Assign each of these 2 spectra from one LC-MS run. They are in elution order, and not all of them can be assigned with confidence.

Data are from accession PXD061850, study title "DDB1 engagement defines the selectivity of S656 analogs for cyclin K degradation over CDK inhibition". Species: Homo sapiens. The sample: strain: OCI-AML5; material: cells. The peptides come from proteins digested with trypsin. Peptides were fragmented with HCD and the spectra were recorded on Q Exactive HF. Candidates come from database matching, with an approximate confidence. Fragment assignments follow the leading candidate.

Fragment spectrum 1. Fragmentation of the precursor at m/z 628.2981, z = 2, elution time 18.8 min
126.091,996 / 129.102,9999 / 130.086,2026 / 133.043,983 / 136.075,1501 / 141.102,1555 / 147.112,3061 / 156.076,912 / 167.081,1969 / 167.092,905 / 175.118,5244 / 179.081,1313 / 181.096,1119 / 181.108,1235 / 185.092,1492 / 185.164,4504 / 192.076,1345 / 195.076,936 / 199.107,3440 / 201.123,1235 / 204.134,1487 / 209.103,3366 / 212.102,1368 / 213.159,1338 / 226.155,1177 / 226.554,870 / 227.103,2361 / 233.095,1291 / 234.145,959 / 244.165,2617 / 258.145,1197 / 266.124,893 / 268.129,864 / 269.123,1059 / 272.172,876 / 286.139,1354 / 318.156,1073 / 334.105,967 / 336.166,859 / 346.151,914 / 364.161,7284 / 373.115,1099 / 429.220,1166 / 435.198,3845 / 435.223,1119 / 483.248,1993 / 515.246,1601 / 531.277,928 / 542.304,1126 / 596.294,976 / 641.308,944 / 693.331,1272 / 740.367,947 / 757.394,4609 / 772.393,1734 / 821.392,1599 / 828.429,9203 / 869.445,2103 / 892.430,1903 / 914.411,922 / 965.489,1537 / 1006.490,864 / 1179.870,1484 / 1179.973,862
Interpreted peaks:
- y1, 175.118
- y6, 693.331
- y7, 821.392
- y8, 892.430
- y9++, 515.246
- b2, 227.103
- b3, 364.161
- b4, 435.198
- y4-CH4SO, 429.220
- y5-CH4SO, 542.304
- y7-CH4SO, 757.394
- y8-CH4SO, 828.429
- y9-CH4SO, 965.489
- y9-CH4SO++, 483.248
- b3-H2O, 346.151
- a2, 199.107
- a3, 336.166
- parent-CH4SO++, 596.294
- int SIG, 258.145
Proposed peptide: (+26.02)-EAHAQSIGM(+15.99)NR
ID confidence: 85%
Other contenders: other, probability 15%
PTMs: an acetaldehyde adduct on the N-terminus and oxidation on M9 | Calculated mass: 1254.5775 Da | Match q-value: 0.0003 | Order not shown by the fragments: E1-A2, S6-N10

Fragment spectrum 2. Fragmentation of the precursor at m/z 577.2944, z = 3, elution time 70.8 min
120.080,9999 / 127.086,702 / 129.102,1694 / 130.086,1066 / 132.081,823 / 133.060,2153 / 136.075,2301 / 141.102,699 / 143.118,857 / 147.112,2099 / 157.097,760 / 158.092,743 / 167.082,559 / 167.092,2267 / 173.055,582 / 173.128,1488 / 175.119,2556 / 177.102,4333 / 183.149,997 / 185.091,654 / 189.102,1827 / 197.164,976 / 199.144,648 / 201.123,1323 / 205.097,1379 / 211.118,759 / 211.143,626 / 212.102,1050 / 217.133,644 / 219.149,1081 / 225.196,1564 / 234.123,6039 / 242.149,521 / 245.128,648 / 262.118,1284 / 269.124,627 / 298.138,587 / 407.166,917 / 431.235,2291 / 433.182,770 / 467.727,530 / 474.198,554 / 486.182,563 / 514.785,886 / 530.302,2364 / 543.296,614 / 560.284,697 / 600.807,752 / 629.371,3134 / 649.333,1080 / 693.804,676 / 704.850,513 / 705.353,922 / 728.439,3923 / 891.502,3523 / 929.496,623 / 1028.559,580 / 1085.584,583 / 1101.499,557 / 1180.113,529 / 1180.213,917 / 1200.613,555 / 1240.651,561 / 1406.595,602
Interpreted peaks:
- y1, 175.119
- y4, 431.235
- y5, 530.302
- y6, 629.371
- y7, 728.439
- y8, 891.502
- y9, 1085.584
- y9++, 543.296
- y10, 1200.613
- y10++, 600.807
- y11++, 649.333
- b2, 205.097
- b9, 1101.499
- y1-NH3, 158.092
- y12-H2O++, 704.850
- b13-H2O++, 705.353
- a2, 177.102
- int VG-CO, 129.102
- int VG, 157.097
- int VV, 199.144
- int PDH(+57.02), 407.166
- F immonium, 120.080
- Y immonium, 136.075
Proposed peptide: GFVEPDH(+57.02)YVVVGAQR
ID confidence: 65%
Other contenders: GFVEPD(+57.02)HYVVVGAQR, probability 5%; other, probability 30%
Positional isomers that this scan does not fully resolve.